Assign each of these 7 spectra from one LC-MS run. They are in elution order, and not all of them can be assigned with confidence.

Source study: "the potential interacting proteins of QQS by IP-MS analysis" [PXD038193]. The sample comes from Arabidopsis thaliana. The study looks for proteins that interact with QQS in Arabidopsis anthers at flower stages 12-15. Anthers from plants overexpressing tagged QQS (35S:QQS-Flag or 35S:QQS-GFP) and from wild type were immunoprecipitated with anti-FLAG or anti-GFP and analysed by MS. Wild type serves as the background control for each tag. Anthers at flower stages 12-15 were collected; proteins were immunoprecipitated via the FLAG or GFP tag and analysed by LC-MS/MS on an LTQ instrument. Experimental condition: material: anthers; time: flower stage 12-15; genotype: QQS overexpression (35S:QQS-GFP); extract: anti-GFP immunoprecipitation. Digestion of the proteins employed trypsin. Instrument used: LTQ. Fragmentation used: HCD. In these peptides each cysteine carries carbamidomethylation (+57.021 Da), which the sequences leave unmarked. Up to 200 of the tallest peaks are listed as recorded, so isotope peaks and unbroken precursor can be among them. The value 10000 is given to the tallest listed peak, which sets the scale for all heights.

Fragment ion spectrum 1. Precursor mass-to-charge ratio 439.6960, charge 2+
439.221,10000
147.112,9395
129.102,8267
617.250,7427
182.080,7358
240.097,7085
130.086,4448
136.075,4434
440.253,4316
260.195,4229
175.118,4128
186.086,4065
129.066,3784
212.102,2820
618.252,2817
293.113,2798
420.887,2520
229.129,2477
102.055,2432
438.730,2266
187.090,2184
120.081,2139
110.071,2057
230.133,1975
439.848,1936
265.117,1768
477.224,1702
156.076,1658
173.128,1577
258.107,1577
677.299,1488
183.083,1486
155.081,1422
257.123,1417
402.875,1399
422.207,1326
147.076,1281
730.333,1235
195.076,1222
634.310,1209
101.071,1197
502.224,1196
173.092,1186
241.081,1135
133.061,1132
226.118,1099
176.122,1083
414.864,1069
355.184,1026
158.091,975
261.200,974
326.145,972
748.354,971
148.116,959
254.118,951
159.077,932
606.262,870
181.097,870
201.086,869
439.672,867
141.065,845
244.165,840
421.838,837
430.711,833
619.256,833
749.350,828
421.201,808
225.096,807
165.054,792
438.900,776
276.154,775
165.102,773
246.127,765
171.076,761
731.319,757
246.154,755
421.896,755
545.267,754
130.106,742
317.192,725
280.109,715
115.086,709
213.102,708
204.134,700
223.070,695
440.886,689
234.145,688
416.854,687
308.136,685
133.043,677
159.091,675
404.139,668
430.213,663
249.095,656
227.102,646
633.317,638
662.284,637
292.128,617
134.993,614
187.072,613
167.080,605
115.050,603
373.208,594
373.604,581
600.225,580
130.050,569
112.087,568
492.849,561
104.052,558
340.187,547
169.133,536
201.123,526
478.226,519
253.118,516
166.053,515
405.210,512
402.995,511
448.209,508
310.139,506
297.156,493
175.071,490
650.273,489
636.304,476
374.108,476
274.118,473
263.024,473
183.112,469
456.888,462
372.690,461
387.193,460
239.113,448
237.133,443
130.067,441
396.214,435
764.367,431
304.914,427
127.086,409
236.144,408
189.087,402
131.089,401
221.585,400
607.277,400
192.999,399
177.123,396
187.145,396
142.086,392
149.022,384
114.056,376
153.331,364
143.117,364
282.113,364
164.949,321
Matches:
1) EAAECAAR with an M+1 precursor (confidence 90%)
Monoisotopic mass: 876.3760 Da
Peak labels: 175.118 (y(1)) | 246.154 (y(2)) | 317.192 (y(3)) | 477.224 (y(4)) | 239.113 (y(4)++) | 606.262 (y(5)) | 677.299 (y(6)) | 201.086 (b(2)) | 158.091 (y(1)-NH3) | 229.129 (y(2)-NH3) | 730.333 (y(7)-H2O) | 731.319 (y(7)-NH3) | 102.055 (a(1)) | 173.092 (a(2)) | 112.087 (Imm-R-NH3) | 133.043 (Imm-C(cam)) | 176.122 (y(1) iso1) | 478.226 (y(4) iso1)

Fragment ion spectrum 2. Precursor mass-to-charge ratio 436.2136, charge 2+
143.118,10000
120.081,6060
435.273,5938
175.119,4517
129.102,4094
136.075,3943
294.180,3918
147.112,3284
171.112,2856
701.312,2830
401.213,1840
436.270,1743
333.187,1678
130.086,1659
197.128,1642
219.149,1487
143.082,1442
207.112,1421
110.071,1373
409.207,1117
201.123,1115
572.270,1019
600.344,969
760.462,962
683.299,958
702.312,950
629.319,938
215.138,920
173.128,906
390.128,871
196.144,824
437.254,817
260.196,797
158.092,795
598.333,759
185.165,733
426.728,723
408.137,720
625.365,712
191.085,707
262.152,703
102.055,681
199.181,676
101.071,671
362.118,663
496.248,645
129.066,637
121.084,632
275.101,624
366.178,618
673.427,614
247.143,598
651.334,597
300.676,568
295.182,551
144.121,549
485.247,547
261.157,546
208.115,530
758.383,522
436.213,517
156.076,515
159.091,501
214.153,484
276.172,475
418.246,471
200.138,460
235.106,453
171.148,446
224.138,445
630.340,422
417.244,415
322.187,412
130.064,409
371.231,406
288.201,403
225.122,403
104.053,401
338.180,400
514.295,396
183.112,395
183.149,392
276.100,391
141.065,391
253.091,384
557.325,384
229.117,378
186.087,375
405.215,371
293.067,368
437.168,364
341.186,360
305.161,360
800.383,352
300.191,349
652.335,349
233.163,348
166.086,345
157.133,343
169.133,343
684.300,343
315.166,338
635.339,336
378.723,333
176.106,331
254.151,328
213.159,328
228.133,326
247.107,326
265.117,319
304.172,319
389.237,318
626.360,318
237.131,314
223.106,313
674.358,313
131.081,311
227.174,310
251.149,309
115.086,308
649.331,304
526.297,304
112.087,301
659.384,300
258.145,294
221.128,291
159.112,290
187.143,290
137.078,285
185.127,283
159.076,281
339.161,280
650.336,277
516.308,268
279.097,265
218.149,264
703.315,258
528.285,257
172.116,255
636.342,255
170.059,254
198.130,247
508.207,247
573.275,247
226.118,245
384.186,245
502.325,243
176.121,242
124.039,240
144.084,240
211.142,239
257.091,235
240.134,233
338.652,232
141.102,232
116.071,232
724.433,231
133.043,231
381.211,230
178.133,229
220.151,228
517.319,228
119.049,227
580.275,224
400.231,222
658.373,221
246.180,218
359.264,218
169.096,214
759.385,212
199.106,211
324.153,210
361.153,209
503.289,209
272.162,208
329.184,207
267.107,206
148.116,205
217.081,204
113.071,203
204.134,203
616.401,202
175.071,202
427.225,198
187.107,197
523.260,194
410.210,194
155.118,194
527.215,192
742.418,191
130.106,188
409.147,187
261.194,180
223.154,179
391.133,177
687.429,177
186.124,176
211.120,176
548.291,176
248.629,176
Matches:
1) AVEYDFK (confidence 99%)
Monoisotopic mass: 870.4123 Da; Peptide ends: one end was not made by the enzyme
Peak labels: 147.112 (y(1)) | 294.180 (y(2)) | 409.207 (y(3)) | 572.270 (y(4)) | 701.312 (y(5)) | 800.383 (y(6)) | 171.112 (b(2)) | 129.102 (y(1)-H2O) | 130.086 (y(1)-NH3) | 276.172 (y(2)-H2O) | 683.299 (y(5)-H2O) | 143.118 (a(2)) | 272.162 (a(3)) | 436.213 (p++) | 390.128 (int(EYD-H2O)) | 408.137 (int(EYD)) | 102.055 (Imm-E) | 120.081 (Imm-F) | 136.075 (Imm-Y) | 121.084 (Imm-F iso1) | 130.106 (y(1)-H2O iso1) | 137.078 (Imm-Y iso1) | 144.121 (a(2) iso1) | 148.116 (y(1) iso1) | 172.116 (b(2) iso1) | 295.182 (y(2) iso1) | 391.133 (int(EYD-H2O) iso1) | 410.210 (y(3) iso1) | 573.275 (y(4) iso1) | 684.300 (y(5)-H2O iso1) | 702.312 (y(5) iso1) | 703.315 (y(5) iso2)

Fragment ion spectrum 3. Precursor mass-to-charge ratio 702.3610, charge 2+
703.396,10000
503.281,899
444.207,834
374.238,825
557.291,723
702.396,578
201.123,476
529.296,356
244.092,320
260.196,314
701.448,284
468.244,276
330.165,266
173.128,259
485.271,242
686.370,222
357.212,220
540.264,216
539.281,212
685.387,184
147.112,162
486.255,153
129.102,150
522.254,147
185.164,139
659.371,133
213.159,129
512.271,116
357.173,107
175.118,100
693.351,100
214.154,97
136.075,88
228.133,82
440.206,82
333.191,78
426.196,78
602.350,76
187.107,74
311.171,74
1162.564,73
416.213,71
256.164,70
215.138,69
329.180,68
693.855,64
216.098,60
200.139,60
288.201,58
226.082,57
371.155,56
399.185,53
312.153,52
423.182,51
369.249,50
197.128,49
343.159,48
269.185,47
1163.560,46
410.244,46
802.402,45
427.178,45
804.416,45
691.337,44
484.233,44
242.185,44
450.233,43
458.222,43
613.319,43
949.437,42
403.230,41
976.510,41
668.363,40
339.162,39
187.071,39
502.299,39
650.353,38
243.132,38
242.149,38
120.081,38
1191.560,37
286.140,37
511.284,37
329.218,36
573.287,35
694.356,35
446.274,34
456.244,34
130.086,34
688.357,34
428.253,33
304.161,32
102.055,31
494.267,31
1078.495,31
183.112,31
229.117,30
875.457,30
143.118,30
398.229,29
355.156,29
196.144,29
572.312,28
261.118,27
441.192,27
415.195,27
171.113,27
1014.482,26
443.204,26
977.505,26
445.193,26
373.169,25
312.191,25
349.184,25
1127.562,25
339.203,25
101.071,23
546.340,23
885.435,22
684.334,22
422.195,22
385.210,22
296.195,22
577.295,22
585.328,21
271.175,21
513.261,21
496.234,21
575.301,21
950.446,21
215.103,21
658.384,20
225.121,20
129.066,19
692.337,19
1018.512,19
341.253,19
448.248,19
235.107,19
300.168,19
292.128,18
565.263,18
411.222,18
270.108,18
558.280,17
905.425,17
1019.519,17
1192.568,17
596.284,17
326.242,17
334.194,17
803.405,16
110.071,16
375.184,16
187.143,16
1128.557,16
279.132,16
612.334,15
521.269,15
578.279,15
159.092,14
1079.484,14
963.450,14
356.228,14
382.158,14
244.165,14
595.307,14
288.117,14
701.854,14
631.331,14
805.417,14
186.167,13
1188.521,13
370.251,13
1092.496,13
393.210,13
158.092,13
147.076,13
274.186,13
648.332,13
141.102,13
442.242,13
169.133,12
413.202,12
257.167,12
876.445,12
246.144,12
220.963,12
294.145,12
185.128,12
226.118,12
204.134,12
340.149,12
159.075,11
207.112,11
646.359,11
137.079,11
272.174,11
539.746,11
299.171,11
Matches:
1) LVLEM(+15.99)NGEVVER (confidence 90%)
Monoisotopic mass: 1402.7126 Da
Peak labels: 175.118 (y(1)) | 304.161 (y(2)) | 403.230 (y(3)) | 502.299 (y(4)) | 688.357 (y(6)) | 802.402 (y(7)) | 949.437 (y(8)) | 539.746 (y(9)++) | 1191.560 (y(10)) | 596.284 (y(10)++) | 213.159 (b(2)) | 326.242 (b(3)) | 158.092 (y(1)-NH3) | 485.271 (y(4)-NH3) | 885.435 (y(8)-CH4SO) | 1014.482 (y(9)-CH4SO) | 1127.562 (y(10)-CH4SO) | 185.164 (a(2)) | 693.351 (p-H2O++) | 102.055 (Imm-E) | 186.167 (a(2) iso1) | 693.855 (p-H2O++ iso1) | 694.356 (p-H2O++ iso2) | 803.405 (y(7) iso1) | 950.446 (y(8) iso1) | 1128.557 (y(10)-CH4SO iso1) | 1192.568 (y(10) iso1)

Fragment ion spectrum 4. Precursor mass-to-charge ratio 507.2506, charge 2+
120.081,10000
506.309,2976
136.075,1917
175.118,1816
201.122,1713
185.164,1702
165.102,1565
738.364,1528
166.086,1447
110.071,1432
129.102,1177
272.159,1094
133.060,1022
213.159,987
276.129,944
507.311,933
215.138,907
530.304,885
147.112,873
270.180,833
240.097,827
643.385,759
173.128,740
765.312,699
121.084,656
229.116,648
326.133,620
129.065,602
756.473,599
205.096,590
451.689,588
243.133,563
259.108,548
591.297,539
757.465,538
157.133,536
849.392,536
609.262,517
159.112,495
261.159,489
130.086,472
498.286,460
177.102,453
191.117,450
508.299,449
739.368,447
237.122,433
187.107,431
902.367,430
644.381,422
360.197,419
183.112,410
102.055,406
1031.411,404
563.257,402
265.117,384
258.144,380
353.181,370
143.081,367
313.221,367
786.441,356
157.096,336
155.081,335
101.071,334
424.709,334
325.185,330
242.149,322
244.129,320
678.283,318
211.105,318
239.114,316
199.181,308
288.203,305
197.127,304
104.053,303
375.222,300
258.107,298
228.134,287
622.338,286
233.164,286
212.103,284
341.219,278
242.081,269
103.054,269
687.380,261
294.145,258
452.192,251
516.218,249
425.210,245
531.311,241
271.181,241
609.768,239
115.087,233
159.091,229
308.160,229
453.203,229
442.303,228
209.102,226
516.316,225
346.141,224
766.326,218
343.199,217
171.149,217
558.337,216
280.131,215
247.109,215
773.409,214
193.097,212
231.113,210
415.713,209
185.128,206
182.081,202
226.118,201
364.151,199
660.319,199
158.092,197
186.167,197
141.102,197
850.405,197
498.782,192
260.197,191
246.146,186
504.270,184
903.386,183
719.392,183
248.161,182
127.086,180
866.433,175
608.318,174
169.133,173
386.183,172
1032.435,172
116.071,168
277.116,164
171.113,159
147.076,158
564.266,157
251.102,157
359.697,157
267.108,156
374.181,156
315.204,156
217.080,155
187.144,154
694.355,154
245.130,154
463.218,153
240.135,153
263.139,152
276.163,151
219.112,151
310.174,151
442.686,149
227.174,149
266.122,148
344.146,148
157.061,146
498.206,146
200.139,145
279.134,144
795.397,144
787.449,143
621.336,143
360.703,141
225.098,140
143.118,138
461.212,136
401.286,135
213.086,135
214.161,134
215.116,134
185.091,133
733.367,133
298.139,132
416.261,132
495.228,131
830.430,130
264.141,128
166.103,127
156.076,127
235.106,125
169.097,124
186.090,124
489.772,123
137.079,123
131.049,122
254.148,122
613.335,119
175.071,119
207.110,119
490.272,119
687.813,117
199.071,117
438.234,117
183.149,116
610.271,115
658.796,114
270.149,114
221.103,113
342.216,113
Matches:
1) FQFSEVEK (confidence 65%)
2) something unlisted (confidence 35%)
Peak labels: 147.112 (y(1)) | 375.222 (y(3)) | 591.297 (y(5)) | 738.364 (y(6)) | 129.102 (y(1)-H2O) | 130.086 (y(1)-NH3) | 258.144 (y(2)-H2O) | 849.392 (y(7)-NH3) | 424.709 (y(7)-H2O++) | 259.108 (b(2)-NH3) | 346.141 (int(FSE-H2O)) | 364.151 (int(FSE)) | 463.218 (int(FSEV)) | 101.071 (Imm-Q) | 102.055 (Imm-E) | 120.081 (Imm-F) | 121.084 (Imm-F iso1) | 425.210 (y(7)-H2O++ iso1) | 739.368 (y(6) iso1)

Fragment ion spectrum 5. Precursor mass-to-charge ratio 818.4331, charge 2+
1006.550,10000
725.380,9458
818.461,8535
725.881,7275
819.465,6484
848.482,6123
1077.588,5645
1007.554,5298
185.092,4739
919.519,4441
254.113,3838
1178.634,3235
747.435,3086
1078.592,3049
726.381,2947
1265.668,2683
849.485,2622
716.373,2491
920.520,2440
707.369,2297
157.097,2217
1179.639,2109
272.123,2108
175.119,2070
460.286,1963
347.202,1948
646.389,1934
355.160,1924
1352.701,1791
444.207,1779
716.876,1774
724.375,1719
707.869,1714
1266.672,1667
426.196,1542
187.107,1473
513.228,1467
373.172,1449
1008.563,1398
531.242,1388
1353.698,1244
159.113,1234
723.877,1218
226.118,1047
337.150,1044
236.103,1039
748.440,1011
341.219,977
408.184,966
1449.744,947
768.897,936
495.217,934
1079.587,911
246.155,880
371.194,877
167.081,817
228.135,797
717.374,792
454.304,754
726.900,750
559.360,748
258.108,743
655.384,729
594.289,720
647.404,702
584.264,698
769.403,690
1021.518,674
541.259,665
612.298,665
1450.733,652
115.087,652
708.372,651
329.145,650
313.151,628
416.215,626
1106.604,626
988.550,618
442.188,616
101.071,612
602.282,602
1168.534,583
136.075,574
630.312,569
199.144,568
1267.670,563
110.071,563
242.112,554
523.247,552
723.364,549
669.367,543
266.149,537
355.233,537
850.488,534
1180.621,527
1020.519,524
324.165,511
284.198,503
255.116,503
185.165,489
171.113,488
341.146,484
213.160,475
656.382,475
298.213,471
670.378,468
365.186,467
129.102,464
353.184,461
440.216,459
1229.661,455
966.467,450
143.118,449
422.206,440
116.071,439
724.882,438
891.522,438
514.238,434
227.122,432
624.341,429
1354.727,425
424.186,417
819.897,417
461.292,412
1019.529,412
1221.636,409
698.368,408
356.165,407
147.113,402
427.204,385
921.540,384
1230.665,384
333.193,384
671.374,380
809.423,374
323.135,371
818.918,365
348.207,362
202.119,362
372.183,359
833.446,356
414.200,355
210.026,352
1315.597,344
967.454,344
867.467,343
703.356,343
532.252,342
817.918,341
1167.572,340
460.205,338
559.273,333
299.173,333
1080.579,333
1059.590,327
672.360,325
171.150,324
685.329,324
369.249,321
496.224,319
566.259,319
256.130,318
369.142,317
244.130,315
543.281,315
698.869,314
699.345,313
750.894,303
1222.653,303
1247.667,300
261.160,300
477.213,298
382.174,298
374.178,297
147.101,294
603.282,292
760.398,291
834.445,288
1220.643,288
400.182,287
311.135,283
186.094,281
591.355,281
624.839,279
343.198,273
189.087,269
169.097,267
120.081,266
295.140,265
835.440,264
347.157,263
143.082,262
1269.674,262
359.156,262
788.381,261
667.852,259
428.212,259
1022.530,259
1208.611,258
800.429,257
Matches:
1) VSPSSTASATTSVLTAR (confidence 99%)
Monoisotopic mass: 1634.8475 Da; Peptide ends: one end was not made by the enzyme
Peak labels: 175.119 (y(1)) | 246.155 (y(2)) | 347.202 (y(3)) | 460.286 (y(4)) | 559.360 (y(5)) | 646.389 (y(6)) | 747.435 (y(7)) | 848.482 (y(8)) | 919.519 (y(9)) | 1006.550 (y(10)) | 1077.588 (y(11)) | 1178.634 (y(12)) | 1265.668 (y(13)) | 1352.701 (y(14)) | 1449.744 (y(15)) | 725.380 (y(15)++) | 768.897 (y(16)++) | 187.107 (b(2)) | 371.194 (b(4)) | 559.273 (b(6)) | 630.312 (b(7)) | 788.381 (b(9)) | 988.550 (y(10)-H2O) | 1247.667 (y(13)-H2O) | 667.852 (y(14)-H2O++) | 716.373 (y(15)-H2O++) | 169.097 (b(2)-H2O) | 266.149 (b(3)-H2O) | 353.184 (b(4)-H2O) | 440.216 (b(5)-H2O) | 541.259 (b(6)-H2O) | 612.298 (b(7)-H2O) | 159.113 (a(2)) | 343.198 (a(4)) | 809.423 (p-H2O++) | 157.097 (int(SP-CO)) | 167.081 (int(SP-H2O)) | 185.092 (int(SP)) | 185.165 (int(VL-CO)) | 189.087 (int(ST)) | 213.160 (int(VL)) | 254.113 (int(SPS-H2O)) | 272.123 (int(SPS)) | 347.157 (int(SSTA)) | 359.156 (int(SPSS)) | 373.172 (int(PSST)) | 444.207 (int(PSSTA)) | 531.242 (int(PSSTAS)) | 186.094 (int(SP) iso1) | 255.116 (int(SPS-H2O) iso1) | 348.207 (y(3) iso1) | 374.178 (int(PSST) iso1) | 461.292 (y(4) iso1) | 716.876 (y(15)-H2O++ iso1) | 717.374 (y(15)-H2O++ iso2) | 725.881 (y(15)++ iso1) | 726.381 (y(15)++ iso2) | 748.440 (y(7) iso1) | 769.403 (y(16)++ iso1) | 849.485 (y(8) iso1) | 850.488 (y(8) iso2) | 920.520 (y(9) iso1) | 1007.554 (y(10) iso1) | 1008.563 (y(10) iso2) | 1078.592 (y(11) iso1) | 1079.587 (y(11) iso2) | 1179.639 (y(12) iso1) | 1266.672 (y(13) iso1) | 1267.670 (y(13) iso2) | 1353.698 (y(14) iso1)

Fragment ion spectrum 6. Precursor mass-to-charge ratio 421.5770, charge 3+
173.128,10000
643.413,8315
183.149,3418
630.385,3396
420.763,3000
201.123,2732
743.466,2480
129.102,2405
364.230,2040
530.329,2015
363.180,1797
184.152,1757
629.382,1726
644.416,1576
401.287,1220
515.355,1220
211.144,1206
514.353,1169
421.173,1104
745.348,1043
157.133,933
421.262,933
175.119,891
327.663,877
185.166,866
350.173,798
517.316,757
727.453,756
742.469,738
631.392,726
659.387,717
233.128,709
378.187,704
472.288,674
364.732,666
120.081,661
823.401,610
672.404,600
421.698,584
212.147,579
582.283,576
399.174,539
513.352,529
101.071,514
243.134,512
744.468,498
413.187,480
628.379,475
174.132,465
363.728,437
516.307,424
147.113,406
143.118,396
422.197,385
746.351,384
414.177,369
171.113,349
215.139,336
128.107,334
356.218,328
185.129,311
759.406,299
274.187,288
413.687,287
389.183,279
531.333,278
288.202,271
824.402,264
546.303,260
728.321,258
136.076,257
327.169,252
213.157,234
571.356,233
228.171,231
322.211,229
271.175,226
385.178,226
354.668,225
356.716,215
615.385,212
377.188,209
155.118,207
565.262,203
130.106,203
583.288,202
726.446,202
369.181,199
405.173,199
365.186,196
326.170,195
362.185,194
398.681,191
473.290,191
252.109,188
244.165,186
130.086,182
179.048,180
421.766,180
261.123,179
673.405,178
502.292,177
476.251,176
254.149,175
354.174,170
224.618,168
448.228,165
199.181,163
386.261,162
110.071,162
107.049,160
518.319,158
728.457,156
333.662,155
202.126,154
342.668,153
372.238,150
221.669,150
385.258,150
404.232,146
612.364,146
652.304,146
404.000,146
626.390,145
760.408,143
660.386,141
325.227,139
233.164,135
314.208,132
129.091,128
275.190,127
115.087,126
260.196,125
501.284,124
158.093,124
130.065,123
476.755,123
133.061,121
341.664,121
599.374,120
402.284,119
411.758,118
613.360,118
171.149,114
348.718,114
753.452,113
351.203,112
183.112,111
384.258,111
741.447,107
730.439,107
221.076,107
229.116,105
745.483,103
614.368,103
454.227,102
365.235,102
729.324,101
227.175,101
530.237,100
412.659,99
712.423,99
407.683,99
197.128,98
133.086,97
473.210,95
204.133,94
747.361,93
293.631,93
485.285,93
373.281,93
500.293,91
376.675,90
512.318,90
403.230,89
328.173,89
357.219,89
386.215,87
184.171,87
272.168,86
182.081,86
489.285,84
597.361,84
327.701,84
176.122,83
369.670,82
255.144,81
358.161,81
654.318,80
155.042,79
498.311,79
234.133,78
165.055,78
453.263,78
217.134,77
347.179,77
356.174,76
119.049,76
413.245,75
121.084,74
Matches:
1) GLDYALLN(+0.98)KVR (confidence 35%)
2) something unlisted (confidence 65%)
Peak labels: 175.119 (y(1)) | 274.187 (y(2)) | 402.284 (y(3)) | 517.316 (y(4)) | 630.385 (y(5)) | 743.466 (y(6)) | 372.238 (y(6)++) | 489.285 (y(8)++) | 171.113 (b(2)) | 158.093 (y(1)-NH3) | 385.258 (y(3)-NH3) | 726.446 (y(6)-NH3) | 363.728 (y(6)-NH3++) | 143.118 (a(2)) | 136.076 (Imm-Y) | 176.122 (y(1) iso1) | 275.190 (y(2) iso1) | 518.319 (y(4) iso1) | 631.392 (y(5) iso1) | 744.468 (y(6) iso1)

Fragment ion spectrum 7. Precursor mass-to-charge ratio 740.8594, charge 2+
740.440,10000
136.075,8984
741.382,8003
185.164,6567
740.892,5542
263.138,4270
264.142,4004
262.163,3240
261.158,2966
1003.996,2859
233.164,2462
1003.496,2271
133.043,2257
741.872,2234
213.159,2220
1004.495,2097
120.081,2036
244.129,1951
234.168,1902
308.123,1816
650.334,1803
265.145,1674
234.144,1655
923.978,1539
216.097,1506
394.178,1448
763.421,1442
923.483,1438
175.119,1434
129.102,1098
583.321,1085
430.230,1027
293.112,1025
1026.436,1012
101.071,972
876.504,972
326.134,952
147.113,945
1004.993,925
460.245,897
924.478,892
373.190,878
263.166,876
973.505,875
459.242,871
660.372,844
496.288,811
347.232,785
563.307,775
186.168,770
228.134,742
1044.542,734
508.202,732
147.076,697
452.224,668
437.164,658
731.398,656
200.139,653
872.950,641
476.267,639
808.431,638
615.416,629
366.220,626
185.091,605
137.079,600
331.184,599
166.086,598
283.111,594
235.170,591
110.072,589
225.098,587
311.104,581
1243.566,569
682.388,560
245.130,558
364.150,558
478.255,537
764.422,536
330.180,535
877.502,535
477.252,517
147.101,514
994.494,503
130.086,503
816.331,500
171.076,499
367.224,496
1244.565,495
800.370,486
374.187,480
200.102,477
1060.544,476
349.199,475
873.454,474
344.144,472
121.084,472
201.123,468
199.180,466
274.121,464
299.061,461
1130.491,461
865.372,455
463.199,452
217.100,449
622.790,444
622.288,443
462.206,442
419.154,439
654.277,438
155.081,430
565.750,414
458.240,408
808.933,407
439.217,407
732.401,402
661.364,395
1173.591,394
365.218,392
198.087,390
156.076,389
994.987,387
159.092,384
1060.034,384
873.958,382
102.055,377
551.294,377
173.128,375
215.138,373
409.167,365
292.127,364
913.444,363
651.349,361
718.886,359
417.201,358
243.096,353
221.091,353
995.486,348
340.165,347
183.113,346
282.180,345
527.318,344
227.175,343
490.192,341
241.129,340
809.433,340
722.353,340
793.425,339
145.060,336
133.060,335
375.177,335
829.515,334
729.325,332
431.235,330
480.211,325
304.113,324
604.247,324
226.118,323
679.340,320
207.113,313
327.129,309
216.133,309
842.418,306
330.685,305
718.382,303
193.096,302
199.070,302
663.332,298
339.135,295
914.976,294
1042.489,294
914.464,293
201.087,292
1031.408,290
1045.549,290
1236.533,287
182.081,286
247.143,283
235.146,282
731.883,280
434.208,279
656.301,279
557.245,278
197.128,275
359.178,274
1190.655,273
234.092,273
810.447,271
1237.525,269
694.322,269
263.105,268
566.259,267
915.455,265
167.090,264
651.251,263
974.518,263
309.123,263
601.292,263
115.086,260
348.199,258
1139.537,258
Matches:
1) SGYEAYQVSHNLL (confidence 80%)
2) something unlisted (confidence 20%)
Peak labels: 496.288 (y(4)) | 583.321 (y(5)) | 682.388 (y(6)) | 810.447 (y(7)) | 973.505 (y(8)) | 1044.542 (y(9)) | 1173.591 (y(10)) | 145.060 (b(2)) | 308.123 (b(3)) | 437.164 (b(4)) | 508.202 (b(5)) | 1236.533 (b(11)) | 227.175 (y(2)-H2O) | 793.425 (y(7)-NH3) | 478.255 (y(8)-H2O++) | 419.154 (b(4)-H2O) | 490.192 (b(5)-H2O) | 409.167 (a(4)) | 480.211 (a(5)) | 101.071 (Imm-Q) | 102.055 (Imm-E) | 110.072 (Imm-H) | 136.075 (Imm-Y) | 137.079 (Imm-Y iso1) | 309.123 (b(3) iso1) | 1045.549 (y(9) iso1)